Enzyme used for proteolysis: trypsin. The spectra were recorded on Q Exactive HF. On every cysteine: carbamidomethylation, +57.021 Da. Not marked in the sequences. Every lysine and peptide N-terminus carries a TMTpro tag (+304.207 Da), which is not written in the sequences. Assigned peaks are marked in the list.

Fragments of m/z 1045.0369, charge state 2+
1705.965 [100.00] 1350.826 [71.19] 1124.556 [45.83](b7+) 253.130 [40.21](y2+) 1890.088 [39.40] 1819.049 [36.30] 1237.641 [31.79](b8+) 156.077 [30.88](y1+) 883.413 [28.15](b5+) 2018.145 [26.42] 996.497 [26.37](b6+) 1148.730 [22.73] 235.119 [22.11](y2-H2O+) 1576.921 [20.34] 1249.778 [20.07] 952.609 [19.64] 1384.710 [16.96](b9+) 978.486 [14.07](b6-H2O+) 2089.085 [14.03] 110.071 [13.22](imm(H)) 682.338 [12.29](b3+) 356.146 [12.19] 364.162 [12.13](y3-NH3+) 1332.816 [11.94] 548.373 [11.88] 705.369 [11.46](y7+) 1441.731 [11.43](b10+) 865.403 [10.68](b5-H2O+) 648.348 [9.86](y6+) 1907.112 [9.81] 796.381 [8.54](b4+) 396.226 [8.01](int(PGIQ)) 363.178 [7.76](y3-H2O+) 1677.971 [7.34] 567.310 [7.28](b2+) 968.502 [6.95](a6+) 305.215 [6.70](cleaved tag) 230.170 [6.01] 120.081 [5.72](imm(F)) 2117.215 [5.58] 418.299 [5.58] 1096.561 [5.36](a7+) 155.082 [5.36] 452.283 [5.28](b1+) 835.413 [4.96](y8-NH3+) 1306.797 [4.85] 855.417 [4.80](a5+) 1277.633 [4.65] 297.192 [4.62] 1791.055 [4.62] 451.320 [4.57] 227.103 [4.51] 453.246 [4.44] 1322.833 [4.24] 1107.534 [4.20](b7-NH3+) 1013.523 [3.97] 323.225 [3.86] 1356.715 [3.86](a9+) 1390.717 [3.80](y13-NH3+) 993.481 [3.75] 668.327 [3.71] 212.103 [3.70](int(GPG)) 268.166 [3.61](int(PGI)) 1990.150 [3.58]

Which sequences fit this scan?
1. FDDNSIQLFGPGIQPH (confidence 0.99)